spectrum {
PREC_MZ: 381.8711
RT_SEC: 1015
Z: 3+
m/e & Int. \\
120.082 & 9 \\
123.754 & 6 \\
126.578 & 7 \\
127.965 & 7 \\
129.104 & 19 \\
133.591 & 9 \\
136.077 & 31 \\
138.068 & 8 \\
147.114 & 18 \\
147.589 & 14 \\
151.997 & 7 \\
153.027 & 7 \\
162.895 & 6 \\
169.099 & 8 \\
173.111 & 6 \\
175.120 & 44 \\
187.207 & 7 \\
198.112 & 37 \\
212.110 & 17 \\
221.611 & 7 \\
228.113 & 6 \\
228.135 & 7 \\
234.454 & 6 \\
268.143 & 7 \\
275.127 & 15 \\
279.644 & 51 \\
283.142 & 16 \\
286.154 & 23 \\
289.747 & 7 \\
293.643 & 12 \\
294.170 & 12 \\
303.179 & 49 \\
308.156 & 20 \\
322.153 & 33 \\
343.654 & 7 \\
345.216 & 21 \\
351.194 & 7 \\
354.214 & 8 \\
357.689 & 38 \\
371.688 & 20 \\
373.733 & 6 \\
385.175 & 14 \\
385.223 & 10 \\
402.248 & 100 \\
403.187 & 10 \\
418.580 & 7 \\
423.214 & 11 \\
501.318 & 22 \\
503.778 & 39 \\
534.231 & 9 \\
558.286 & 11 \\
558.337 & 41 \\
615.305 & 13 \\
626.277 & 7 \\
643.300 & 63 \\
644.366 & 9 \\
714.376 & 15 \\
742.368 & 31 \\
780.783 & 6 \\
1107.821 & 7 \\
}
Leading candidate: HREYGVVQR
Estimated probability: 0.99
Modifications: none | Chemical formula: C49H78N18O14 | Calculated monoisotopic mass: 1142.5945 Da | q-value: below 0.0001 | Organism: Trichoplusia ni | Neutral mass: 1142.591 Da | Order not fixed by the main ion series: none
Assigned peaks:
y3 402.248
b5 643.300
y2 303.179
y1 175.120
y5 558.337
y8^2 503.778
b5^2 322.153
immonium Y 136.077
b6 742.368
y2-17 286.154
y4 501.318
b6^2 371.688
b3^2 212.110
a6 714.376
b2^2 147.589
a5 615.305
b4^2 293.643
b2 294.170
b3 423.214
y3-17 385.223
b5-17 626.277
int VQ 228.135

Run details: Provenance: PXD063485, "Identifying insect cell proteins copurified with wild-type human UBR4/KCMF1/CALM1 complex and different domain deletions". Species: Trichoplusia ni. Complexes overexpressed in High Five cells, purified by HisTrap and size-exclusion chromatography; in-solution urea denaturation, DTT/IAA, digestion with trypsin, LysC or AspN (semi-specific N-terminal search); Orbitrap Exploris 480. Protease for the digest: trypsin. For these measurements the instrument was Orbitrap Exploris 480 and fragmentation was done by HCD.